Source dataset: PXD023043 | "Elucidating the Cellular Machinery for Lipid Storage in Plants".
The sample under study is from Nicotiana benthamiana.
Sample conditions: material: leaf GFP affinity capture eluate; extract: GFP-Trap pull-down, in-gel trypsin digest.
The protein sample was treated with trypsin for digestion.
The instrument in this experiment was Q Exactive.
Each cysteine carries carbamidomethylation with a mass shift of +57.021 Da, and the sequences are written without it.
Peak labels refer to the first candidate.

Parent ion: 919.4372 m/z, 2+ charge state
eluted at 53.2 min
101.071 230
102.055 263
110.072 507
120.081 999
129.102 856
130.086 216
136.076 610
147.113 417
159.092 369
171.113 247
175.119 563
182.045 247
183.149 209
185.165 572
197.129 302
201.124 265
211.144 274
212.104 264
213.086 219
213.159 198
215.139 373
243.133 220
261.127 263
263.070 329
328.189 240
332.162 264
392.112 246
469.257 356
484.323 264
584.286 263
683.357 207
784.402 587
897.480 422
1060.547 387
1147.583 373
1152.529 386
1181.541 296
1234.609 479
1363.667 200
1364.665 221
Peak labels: 175.12: y1 | 469.26: y3 | 584.29: y4 | 683.36: y5 | 784.40: y6 | 897.48: y7 | 1060.55: y8 | 1147.58: y9 | 1234.61: y10 | 1363.67: y11 | 213.16: b2 | 328.19: b3 | 185.17: a2 | 197.13: internal-LT-18 | 201.12: internal-TV | 215.14: internal-LT | 263.07: internal-DM[Oxidation] | 392.11: internal-DM[Oxidation]E | 102.06: immonium E | 120.08: immonium F | 136.08: immonium Y | 1364.67: y11 iso1
Peptide candidates:
* LVDM[Oxidation]ESSYLTVDFFR [secure, 99%]
Modified residues: oxidation on M4
Mass error: -0.3 ppm
Explained intensity: 60%
Cleavages seen: 12 of 14
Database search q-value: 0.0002
Observed mass: 1836.860 Da
Residues whose order the peaks leave open: L1-V2